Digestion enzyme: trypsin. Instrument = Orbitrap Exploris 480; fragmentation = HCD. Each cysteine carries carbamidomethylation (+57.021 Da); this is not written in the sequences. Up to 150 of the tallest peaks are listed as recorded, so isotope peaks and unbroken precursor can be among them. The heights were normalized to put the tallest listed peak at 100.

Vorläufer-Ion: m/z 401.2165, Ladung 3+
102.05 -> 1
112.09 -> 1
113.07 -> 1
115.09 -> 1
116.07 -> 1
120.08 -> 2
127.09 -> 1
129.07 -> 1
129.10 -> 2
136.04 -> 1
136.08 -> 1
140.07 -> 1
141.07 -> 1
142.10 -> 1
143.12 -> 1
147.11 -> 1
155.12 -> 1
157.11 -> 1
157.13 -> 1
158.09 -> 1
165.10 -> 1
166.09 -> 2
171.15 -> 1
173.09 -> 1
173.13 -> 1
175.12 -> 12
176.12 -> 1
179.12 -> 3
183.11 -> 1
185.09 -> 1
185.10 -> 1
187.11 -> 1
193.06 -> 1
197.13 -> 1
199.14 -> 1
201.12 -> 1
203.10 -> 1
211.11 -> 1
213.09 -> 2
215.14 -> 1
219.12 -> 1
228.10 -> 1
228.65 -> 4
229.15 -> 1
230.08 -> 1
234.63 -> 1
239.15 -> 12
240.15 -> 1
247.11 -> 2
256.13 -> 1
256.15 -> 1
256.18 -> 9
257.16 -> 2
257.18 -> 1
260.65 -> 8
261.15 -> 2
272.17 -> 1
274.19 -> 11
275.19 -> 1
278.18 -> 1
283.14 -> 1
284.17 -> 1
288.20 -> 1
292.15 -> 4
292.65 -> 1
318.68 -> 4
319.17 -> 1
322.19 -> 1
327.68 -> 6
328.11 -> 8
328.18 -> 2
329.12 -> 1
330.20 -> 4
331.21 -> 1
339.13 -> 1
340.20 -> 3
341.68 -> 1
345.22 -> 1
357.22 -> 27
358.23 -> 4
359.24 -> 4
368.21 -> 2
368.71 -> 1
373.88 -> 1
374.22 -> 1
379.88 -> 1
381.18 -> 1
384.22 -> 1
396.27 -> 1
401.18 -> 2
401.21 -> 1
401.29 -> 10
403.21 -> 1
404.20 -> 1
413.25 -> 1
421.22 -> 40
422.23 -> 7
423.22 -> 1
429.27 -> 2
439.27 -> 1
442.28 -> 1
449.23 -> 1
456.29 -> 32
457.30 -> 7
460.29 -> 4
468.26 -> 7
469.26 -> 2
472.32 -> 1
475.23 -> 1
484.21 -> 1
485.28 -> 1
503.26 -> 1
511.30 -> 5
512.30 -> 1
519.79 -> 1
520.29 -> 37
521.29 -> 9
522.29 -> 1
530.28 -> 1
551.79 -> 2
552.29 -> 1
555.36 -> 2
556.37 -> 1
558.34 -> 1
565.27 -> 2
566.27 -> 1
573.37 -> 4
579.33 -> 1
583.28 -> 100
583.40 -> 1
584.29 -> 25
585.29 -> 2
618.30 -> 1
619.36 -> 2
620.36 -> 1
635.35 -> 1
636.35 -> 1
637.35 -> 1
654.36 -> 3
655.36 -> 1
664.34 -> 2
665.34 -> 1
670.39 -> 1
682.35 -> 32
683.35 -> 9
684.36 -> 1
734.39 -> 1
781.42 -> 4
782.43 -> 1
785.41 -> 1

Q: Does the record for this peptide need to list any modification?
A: Yes, report oxidation on M8.

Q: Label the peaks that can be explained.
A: b(5) (583.28), y(3) (421.22), y(4) (520.29), b(6) (682.35), y(4)-CH4SO (456.29), y(3)-CH4SO (357.22), b(5) isotope (584.29), y(1) (175.12), b(2)-NH3 (239.15), y(2) (274.19), b(6) isotope (683.35), b(2) (256.18), y(4) isotope (521.29), y(4)++ (260.65), PDD internal (328.11), b(4) (468.26), y(4)-CH4SO isotope (457.30), y(3) isotope (422.23), b(5)++ (292.15), y(4)-CH4SO++ (228.65), y(3)-CH4SO isotope (358.23), b(7) (781.42), y(3)-CH4SO++ (179.12), a(6) (654.36), PD internal (213.09), b(5) 2nd isotope (585.29), y(2)-NH3 (257.16), y(5)-CH4SO (555.36), y(5) (619.36), y(9)++ (551.79), b(5)-H2O (565.27), b(2)-NH3++ (120.08), VM[Oxidation] internal (247.11), b(6)-H2O (664.34), b(4) isotope (469.26), y(4)++ isotope (261.15), y(1)-NH3 (158.09), VV-CO internal (171.15), prec+++ (401.21), y(6) (734.39), b(7) isotope (782.43), b(5)++ isotope (292.65), y(9)-CH4SO++ (519.79), PD-CO internal (185.09), RPDD internal (484.21), b(2) isotope (257.18), y(2) isotope (275.19), b(6)++ (341.68), b(6) 2nd isotope (684.36), y(3)-NH3 (404.20), VM[Oxidation]-CO internal (219.12), y(9)++ isotope (552.29), b(2)-NH3 isotope (240.15), y(5) isotope (620.36), b(6)-H2O isotope (665.34), y(3)++ (211.11), y(4)-CH4SO++ isotope (229.15), y(4)-NH3 (503.26), PDD internal isotope (329.12), y(5)-CH4SO isotope (556.37), prec-CH4SO+++ (379.88), y(6)-CH4SO (670.39), b(4)++ (234.63), y(3)-H2O (403.21), R-NH3 immonium (112.09), y(1) isotope (176.12), b(5)-H2O++ (283.14), a(6) isotope (655.36), VV internal (199.14), y(7)-CH4SO (785.41), y(1)-H2O (157.11)

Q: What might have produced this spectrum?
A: VRPDDVVM[Oxidation]VR
Estimated confidence: 99%